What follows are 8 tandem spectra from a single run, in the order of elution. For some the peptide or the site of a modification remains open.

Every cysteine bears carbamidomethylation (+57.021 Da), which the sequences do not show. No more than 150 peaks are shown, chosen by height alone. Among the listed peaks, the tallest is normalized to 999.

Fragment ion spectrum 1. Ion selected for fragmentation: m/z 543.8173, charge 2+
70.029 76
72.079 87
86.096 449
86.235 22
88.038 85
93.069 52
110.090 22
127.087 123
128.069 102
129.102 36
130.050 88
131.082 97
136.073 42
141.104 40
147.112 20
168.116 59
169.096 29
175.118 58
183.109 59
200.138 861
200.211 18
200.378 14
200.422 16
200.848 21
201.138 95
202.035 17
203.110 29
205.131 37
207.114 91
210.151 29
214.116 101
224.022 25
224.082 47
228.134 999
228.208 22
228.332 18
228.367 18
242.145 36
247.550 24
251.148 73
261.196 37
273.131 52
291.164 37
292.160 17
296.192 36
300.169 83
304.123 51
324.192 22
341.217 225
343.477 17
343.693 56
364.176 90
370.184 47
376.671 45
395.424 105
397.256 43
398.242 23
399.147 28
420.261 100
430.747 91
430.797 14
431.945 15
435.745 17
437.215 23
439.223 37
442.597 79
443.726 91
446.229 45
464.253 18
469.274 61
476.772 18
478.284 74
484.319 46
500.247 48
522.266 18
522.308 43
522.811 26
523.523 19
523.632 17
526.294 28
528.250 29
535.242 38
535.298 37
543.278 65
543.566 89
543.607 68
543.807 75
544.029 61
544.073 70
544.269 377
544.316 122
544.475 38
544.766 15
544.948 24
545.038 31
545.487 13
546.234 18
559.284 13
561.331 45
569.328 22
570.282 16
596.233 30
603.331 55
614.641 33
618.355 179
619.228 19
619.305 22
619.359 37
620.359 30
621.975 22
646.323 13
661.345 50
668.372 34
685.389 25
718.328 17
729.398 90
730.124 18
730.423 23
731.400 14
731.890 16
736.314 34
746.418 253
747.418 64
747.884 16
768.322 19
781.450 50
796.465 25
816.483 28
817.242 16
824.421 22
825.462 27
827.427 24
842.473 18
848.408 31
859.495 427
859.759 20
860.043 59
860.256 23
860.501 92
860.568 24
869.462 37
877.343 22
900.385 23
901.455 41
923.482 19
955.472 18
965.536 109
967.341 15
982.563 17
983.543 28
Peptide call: NIIQGVK(+43.01)GSK
P(correct): 90%
Other contenders: none found
Share of listed intensity explained: 42%; Bonds covered: 6 of 9; Species: Haloferax mediterranei
Annotation:
y1 +K	147.112
y3 +GS	291.164
y5 +VK(+43.01)	561.331
y6 +G	618.355
y7 +Q	746.418
y8 +I	859.495
b2 +NI	228.134
b3 +I	341.217
b4 +Q	469.274
b5 +G	526.294
b7 +VK(+43.01)	796.465
y1-H2O	129.102
y8-NH3	842.473
y9-NH3++	478.284
b3-NH3	324.192
b9-NH3	923.482
a2	200.138
prec-NH3++	535.298
V immonium	72.079
L/I immonium	86.096
y6 isotope	619.359
y6 2nd isotope	620.359
y7 isotope	747.418

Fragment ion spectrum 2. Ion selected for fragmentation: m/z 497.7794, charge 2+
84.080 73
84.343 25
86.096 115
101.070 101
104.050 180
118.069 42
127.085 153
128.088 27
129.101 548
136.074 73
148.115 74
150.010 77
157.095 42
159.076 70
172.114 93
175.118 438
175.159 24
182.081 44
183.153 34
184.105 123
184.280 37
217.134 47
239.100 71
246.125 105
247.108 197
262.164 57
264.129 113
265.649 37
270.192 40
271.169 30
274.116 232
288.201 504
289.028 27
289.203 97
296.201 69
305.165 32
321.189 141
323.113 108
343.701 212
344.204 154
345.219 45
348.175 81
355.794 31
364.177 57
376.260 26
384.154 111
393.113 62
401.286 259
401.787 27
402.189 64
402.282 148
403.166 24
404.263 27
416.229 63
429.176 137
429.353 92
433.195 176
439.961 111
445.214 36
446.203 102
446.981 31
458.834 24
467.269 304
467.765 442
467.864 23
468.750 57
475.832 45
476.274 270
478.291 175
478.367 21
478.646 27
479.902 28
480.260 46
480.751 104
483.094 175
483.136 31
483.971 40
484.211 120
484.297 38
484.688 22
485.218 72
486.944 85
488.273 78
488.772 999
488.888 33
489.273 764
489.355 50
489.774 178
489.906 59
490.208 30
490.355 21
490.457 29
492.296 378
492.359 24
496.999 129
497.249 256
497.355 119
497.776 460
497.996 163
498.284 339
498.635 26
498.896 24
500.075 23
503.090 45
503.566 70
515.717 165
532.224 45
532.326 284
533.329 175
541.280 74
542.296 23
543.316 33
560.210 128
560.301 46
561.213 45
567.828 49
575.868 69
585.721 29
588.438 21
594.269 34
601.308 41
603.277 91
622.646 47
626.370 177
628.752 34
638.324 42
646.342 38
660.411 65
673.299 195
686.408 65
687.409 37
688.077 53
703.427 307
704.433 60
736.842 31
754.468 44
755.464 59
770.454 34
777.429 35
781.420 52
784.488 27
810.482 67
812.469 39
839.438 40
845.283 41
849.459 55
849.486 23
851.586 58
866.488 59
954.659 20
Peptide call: QYK(+43.01)MILR
P(correct): 90%
Other contenders: none found
Share of listed intensity explained: 37%; Bonds covered: 6 of 6; Species: Haloferax mediterranei
Annotation:
y1 +R	175.118
y2 +L	288.201
y3 +I	401.286
y4 +M	532.326
y5 +K(+43.01)	703.427
y6 +Y	866.488
b4	594.269
y2-H2O	270.192
y5-NH3++	343.701
y6-NH3	849.459
b2-H2O	274.116
b3-H2O	445.214
b3-NH3	446.203
a1	101.070
prec-H2O++	488.772
prec++	497.776
internal K(+43.01)MI	416.229
L/I immonium	86.096
M immonium	104.050
Y immonium	136.074
y2 isotope	289.203
y5-NH3++ isotope	344.204
prec-H2O++ isotope	489.273
prec-H2O++ 2nd isotope	489.774
y4 isotope	533.329
y5 isotope	704.433

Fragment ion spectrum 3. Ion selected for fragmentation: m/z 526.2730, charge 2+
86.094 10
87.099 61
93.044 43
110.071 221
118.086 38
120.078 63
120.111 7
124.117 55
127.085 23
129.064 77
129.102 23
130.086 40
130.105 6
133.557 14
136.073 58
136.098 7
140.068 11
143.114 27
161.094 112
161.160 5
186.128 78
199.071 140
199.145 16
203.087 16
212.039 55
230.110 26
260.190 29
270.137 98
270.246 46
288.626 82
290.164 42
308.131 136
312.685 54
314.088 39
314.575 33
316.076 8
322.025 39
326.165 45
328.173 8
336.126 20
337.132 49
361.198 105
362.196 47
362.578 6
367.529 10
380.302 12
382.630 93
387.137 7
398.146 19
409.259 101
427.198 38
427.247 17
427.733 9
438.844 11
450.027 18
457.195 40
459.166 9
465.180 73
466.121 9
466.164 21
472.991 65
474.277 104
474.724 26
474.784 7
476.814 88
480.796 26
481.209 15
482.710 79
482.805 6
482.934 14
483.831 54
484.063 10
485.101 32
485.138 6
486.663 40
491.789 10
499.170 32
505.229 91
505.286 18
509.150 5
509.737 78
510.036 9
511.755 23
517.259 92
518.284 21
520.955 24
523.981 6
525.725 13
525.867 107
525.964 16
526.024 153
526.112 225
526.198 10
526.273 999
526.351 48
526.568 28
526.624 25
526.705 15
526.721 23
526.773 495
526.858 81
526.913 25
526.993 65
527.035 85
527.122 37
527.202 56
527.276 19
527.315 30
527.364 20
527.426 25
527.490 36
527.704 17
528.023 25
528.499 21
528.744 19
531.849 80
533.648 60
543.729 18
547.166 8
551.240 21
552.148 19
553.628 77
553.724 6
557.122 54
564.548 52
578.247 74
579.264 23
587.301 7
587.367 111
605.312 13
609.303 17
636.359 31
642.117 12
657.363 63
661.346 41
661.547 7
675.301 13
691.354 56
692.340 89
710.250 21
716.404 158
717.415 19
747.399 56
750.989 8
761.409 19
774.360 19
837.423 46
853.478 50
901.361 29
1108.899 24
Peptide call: T(-18.01)DHELIWR
P(correct): 55%
Other contenders: TD(-18.01)HELIWR (confidence 35%)
Too few site-determining ions to place the modification firmly.
Species: Haloferax mediterranei
Annotation (best match):
y2 +WR	361.198
y3 +I	474.277
y4 +L	587.367
y5 +E	716.404
y6 +H	853.478
b2 +T(-18.01)D	199.071
b3 +H	336.126
b4 +E	465.180
b5 +L	578.247
b6 +I	691.354
a3	308.131
prec-H2O++	517.259
prec++	526.273
L/I immonium	86.094
H immonium	110.071

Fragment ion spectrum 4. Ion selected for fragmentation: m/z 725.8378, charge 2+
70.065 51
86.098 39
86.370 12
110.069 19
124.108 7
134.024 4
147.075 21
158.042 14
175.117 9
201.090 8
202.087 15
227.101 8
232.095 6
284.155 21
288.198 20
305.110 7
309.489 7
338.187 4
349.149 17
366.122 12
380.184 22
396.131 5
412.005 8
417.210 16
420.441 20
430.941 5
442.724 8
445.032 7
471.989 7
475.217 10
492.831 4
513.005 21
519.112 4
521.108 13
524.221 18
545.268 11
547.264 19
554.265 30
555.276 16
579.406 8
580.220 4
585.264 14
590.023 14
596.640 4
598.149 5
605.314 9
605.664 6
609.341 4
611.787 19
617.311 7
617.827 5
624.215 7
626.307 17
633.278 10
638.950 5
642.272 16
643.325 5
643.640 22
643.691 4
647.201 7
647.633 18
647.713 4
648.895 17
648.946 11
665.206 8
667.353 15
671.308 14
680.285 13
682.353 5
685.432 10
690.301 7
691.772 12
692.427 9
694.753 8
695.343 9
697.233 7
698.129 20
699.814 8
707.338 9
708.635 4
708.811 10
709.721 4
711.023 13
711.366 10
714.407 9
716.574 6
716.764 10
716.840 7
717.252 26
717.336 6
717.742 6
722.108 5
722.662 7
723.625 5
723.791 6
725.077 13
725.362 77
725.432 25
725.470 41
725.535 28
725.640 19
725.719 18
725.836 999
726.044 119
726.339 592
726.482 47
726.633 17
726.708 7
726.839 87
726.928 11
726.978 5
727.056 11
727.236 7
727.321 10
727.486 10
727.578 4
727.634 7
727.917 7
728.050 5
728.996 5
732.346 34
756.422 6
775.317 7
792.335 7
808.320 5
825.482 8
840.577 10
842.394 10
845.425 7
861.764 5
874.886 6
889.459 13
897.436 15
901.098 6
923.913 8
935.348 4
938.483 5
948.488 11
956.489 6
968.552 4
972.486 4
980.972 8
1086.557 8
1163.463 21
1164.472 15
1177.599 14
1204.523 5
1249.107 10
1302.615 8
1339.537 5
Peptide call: IDDEEALPEELR with a sodium ion in place of a proton (+21.982 Da); the site is not settled
P(correct): 60%
Other contenders: another sequence or form (confidence 40%)
Annotation:
y1 +R	175.117
y2 +L	288.198
y5 +PEE	643.325
y6 +L	756.422
y8 +EA	956.489
b3 +ID(+21.98)D	366.122
b5 +EE	624.215
b7 +AL	808.320
b10 +PEE	1163.463
y5-NH3	626.307
y8-H2O	938.483
prec-H2O++	716.840
P immonium	70.065
L/I immonium	86.098
prec-H2O++ isotope	717.336
b10 isotope	1164.472

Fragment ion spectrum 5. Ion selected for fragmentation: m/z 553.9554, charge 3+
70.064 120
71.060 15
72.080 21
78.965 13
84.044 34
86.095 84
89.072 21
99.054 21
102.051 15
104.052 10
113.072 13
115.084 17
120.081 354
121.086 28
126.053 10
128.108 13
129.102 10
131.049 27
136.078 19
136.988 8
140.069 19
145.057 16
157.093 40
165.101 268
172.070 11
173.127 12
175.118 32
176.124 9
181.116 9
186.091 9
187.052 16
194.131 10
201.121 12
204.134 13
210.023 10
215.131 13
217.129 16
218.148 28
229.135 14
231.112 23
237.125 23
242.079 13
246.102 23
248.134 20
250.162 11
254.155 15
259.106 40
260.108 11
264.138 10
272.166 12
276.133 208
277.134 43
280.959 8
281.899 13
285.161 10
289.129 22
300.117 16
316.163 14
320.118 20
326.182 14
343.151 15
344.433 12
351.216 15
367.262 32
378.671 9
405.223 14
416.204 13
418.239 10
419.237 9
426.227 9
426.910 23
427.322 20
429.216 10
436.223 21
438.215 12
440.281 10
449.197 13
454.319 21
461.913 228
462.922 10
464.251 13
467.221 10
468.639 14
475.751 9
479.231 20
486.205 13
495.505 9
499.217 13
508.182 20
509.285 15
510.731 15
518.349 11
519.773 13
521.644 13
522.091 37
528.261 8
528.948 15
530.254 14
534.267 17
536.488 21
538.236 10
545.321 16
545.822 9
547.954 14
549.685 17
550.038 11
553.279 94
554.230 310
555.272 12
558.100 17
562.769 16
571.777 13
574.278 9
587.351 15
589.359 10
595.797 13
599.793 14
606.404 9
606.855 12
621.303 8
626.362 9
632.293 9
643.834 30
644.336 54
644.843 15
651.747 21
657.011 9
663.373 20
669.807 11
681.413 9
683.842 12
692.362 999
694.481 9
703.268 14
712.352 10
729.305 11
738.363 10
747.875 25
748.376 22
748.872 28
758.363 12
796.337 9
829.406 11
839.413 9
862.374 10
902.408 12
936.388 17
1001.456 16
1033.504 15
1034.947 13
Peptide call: FQPPRPPTFGEVMR with an M+1 precursor
P(correct): 65%
Other contenders: another sequence or form (confidence 35%)
Annotation:
y1 +R	175.118
y3 +VM	405.223
y4 +E	534.267
y6 +FG	738.363
y9 +PPT	1033.504
y11++ +PR	643.834
y12++ +P	692.362
b2 +FQ	276.133
y2-NH3	289.129
y12-NH3++	683.842
y13-NH3++	747.875
b2-NH3	259.106
P immonium	70.064
V immonium	72.080
E-H2O immonium	84.044
M immonium	104.052
F immonium	120.081
b2-NH3 isotope	260.108
b2 isotope	277.134
y11++ isotope	644.336
y11++ 2nd isotope	644.843
y13-NH3++ isotope	748.376
y13-NH3++ 2nd isotope	748.872

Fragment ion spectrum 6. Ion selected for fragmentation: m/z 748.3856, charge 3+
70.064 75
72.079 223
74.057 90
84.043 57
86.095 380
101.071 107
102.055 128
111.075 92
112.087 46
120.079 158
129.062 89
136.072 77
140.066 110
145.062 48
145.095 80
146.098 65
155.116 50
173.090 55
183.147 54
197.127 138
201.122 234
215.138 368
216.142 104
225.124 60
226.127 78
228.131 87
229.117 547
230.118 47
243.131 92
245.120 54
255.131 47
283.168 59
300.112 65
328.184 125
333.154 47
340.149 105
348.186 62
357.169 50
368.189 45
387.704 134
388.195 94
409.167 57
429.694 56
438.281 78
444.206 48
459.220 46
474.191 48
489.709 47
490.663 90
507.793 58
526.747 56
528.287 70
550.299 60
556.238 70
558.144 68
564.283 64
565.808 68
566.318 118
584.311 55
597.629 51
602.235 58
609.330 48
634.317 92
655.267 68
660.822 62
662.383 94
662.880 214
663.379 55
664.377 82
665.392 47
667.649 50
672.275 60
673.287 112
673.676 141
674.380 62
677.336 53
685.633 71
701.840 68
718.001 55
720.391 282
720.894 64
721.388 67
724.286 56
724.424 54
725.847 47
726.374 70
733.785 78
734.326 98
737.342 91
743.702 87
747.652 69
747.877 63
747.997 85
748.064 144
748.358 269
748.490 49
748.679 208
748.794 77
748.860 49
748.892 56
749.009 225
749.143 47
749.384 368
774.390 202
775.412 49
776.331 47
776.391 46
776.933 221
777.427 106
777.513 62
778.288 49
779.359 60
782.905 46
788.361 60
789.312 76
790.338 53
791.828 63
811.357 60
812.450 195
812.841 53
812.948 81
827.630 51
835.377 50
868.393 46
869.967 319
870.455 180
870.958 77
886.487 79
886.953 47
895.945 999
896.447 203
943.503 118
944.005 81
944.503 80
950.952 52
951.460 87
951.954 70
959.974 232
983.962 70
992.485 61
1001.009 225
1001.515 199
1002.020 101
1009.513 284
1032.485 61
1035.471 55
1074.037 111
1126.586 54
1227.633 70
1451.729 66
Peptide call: ELDFDALDLRPLAPGATICR
P(correct): 99%
Other contenders: none found
Share of listed intensity explained: 31%; Bonds covered: 11 of 19; Species: Haloferax mediterranei
Annotation:
y6	677.336
y7 +P	774.390
y7++	387.704
y10++ +PLA	528.287
y12++ +LR	662.880
y13++ +D	720.391
y14++ +L	776.933
y15++ +A	812.450
y16++ +D	869.967
y17++ +F	943.503
y18++ +D	1001.009
b2 +EL	243.131
b9	1032.485
y18-NH3++	992.485
b2-H2O	225.124
b3-H2O	340.149
b5-H2O	602.235
b6-H2O	673.287
b11-H2O++	634.317
b13-H2O	1451.729
b13-H2O++	726.374
a1	102.055
a2	215.138
internal RPLA	438.281
P immonium	70.064
E-H2O immonium	84.043
L/I immonium	86.095
R-NH3 immonium	112.087
F immonium	120.079
a2 isotope	216.142
y12++ isotope	663.379
y13++ isotope	720.894
y15++ isotope	812.948
y17++ isotope	944.005
y17++ 2nd isotope	944.503
y18++ isotope	1001.515
y18++ 2nd isotope	1002.020

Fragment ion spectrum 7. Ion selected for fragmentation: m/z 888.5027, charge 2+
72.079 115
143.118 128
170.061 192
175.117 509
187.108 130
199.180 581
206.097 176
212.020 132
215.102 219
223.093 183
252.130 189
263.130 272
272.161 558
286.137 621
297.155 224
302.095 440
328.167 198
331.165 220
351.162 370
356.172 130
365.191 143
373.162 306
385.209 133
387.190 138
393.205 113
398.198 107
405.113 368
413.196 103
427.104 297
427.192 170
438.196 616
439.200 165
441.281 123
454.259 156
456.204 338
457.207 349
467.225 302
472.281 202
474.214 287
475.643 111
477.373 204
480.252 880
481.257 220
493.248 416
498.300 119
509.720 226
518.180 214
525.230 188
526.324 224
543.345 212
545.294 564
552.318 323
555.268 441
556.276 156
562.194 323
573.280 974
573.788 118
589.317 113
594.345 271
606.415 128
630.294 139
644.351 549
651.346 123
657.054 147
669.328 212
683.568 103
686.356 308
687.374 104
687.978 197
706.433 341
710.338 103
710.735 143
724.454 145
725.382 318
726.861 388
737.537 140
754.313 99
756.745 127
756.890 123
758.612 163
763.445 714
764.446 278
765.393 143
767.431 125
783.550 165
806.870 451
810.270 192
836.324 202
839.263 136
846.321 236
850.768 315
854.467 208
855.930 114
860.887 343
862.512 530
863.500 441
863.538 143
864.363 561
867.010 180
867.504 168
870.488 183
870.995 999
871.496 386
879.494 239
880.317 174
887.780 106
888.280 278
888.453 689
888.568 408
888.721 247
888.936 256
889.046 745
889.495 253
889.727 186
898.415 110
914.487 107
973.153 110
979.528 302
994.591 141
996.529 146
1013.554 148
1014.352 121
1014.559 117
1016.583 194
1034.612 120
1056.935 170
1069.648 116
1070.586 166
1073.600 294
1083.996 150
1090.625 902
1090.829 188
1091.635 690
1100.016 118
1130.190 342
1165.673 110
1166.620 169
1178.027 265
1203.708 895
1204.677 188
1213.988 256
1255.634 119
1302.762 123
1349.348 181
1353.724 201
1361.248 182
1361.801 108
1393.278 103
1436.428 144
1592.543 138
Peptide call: DVASTVLGK(+43.01)VGLLSFAR
P(correct): 90%
Other contenders: none found
Share of listed intensity explained: 31%; Bonds covered: 11 of 16; Species: Haloferax mediterranei
Annotation:
y1 +R	175.117
y4 +SFA	480.252
y6 +LL	706.433
y7 +G	763.445
y8 +V	862.512
y10 +GK(+43.01)	1090.625
y11 +L	1203.708
y12 +V	1302.762
b2 +DV	215.102
b3 +A	286.137
b4 +S	373.162
b5 +T	474.214
b6 +V	573.280
b7 +L	686.356
b9 +GK(+43.01)	914.487
b10 +V	1013.554
b11 +G	1070.586
y9-NH3	1016.583
y10-NH3	1073.600
b5-H2O	456.204
b6-H2O	555.268
b8-H2O	725.382
b10-NH3	996.529
b12-NH3	1166.620
a2	187.108
prec-H2O++	879.494
internal VLGK(+43.01)	441.281
V immonium	72.079
y4 isotope	481.257
b6-H2O isotope	556.276
y7 isotope	764.446
b10 isotope	1014.559
y10 isotope	1091.635

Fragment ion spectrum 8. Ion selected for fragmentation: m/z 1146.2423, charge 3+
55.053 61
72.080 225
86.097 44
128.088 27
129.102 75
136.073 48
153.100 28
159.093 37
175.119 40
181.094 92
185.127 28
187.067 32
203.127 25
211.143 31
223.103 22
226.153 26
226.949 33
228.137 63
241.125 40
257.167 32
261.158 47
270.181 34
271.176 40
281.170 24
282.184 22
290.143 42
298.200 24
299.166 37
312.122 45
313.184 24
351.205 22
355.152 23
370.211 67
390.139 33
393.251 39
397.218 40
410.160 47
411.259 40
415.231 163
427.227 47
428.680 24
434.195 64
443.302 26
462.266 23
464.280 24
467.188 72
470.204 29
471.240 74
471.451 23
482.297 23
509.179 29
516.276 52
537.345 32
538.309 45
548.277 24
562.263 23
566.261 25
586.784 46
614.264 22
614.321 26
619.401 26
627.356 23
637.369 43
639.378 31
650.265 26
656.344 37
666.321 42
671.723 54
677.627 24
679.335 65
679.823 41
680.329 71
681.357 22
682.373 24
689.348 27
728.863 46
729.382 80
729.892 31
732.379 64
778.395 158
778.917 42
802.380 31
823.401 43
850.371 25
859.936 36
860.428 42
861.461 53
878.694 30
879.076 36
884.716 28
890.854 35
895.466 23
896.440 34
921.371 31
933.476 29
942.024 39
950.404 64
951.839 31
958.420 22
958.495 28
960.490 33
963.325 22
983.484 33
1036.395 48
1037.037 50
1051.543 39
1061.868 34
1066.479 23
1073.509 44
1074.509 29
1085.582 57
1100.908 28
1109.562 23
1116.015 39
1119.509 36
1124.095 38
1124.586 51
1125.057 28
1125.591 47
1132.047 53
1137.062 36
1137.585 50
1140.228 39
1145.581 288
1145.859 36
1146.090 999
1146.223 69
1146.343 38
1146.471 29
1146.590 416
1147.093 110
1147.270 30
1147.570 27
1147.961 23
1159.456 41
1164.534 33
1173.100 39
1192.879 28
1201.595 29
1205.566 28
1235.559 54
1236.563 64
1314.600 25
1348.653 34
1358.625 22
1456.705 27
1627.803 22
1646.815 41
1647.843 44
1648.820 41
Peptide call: FPLIGDSLDDVQGVVYAPTVLATIDCLQSGDR with an M+2 precursor
P(correct): 85%
Other contenders: another sequence or form (confidence 15%)
Share of listed intensity explained: 15%; Bonds covered: 13 of 31; Species: Haloferax mediterranei
Annotation:
y1 +R	175.119
y2 +D	290.143
y4 +SG	434.195
y5 +Q	562.263
y8 +DCL	950.404
y10 +TI	1164.534
y11 +A	1235.559
y12 +L	1348.653
y15++ +PTV	823.401
y21++	1132.047
b9	958.495
b10 +D	1073.509
b14	1456.705
y8-NH3++	467.188
y12-NH3++	666.321
y15-H2O	1627.803
y22-NH3++	1173.100
internal PTVL	411.259
internal PTVLA	482.297
V immonium	72.080
L/I immonium	86.097
Y immonium	136.073
b10 isotope	1074.509
y11 isotope	1236.563

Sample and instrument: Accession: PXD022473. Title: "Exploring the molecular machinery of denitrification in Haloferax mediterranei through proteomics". Species sampled: Haloferax mediterranei ATCC 33500. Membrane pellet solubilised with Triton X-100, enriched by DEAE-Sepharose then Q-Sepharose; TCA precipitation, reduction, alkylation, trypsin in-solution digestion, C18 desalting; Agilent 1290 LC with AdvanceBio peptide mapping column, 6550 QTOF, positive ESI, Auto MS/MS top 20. Conditions of this sample: strain: R-4 (ATCC 33500); material: membrane fraction (detergent micelles); genotype: wild type; treatment: anaerobic with 50 mM nitrate (denitrifying); time: 6 days anaerobic incubation; medium: 20% salt water with 0.5% yeast extract; extract: Triton X-100 solubilised membrane proteins; method: reversed-phase peptide LC, positive ESI QTOF, Auto MS/MS. The proteins were cleaved with trypsin. The peptide ions were fragmented by CID.